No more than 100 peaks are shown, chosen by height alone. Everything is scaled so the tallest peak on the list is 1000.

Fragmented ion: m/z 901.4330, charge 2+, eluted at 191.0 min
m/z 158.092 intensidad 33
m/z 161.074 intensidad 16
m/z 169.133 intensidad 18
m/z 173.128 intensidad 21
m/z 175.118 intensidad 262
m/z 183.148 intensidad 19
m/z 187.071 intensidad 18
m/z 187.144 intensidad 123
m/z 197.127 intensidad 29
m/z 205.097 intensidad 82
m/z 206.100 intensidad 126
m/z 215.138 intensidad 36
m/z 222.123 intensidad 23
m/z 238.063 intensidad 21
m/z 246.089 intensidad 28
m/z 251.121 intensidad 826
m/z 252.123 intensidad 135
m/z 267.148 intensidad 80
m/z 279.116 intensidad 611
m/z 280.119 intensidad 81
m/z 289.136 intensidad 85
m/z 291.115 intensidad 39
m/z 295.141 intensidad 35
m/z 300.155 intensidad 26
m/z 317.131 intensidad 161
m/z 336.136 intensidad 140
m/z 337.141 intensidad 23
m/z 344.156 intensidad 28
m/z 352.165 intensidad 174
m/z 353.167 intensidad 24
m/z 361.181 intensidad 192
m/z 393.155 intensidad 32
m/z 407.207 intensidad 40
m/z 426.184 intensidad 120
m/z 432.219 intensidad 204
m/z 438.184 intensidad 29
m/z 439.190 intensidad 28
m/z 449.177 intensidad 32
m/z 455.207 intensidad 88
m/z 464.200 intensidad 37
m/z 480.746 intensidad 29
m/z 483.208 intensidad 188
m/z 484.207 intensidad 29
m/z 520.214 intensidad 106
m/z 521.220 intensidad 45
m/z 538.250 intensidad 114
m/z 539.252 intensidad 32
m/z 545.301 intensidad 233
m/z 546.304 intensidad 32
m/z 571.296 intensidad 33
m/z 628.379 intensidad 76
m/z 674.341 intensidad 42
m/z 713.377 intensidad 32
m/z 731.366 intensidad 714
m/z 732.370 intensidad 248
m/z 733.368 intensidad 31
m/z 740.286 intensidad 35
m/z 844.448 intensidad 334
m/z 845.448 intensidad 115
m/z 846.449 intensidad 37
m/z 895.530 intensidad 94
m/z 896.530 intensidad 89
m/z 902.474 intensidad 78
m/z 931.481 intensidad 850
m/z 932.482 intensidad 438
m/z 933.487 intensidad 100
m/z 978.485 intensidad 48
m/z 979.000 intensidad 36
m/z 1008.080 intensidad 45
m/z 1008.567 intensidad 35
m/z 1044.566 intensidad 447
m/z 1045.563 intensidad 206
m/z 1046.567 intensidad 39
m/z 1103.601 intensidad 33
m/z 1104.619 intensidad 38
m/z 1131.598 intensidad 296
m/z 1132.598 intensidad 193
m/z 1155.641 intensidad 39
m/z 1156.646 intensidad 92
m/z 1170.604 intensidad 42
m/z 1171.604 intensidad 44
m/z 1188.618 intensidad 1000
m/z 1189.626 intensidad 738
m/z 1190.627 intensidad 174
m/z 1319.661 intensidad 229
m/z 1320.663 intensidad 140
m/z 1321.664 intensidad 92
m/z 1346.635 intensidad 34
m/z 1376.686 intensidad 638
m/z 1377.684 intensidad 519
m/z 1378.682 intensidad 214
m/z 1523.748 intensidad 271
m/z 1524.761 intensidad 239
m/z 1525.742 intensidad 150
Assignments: 1188.618 y12, 931.481 y9, 251.121 a2, 1189.626 y12 iso1, 731.366 y7, 1376.686 y14, 279.116 b2, 1377.684 y14 iso1, 1044.566 y10, 932.482 y9 iso1, 844.448 y8, 1131.598 y11, 1523.748 y15, 175.118 y1, 732.370 y7 iso1, 1524.761 y15 iso1, 545.301 y5, 1319.661 y13, 1378.682 y14 iso2, 1045.563 y10 iso1, 432.219 y4, 1132.598 y11 iso1, 361.181 y3, 483.208 b4, 352.165 internal FFG, 1190.627 y12 iso2, 1320.663 y13 iso1, 336.136 internal FGM, 252.123 a2 iso1, 426.184 b3, 845.448 y8 iso1, 933.487 y9 iso2, 1321.664 y13 iso2, 455.207 a4, 205.097 internal FG, 280.119 b2 iso1, 267.148 internal FF-CO, 1171.604 y12-H2O iso1, 1170.604 y12-H2O, 674.341 y6, 1046.567 y10 iso2, 846.449 y8 iso2, 740.286 b7-H2O, 295.141 internal FF, 158.092 y1-NH3, 546.304 y5 iso1, 393.155 internal FGMG, 733.368 y7 iso2, 484.207 b4 iso1, 344.156 y3-NH3, 246.089 internal GMG, 300.155 internal LGE, 353.167 internal FFG iso1, 337.141 internal FGM iso1, 187.071 internal GE
Possible identities: {"MFFGMGSLSLGELAGER": "near certain"}
Taxon: Pseudomonas aeruginosa | Neutral mass: 1800.851 Da

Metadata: Organism: Pseudomonas aeruginosa PAO1. The sample: material: cells; medium: M9 minimal medium; time: 16 h (mid-log phase). Peptides were generated by digestion with trypsin. The instrument used was Q Exactive.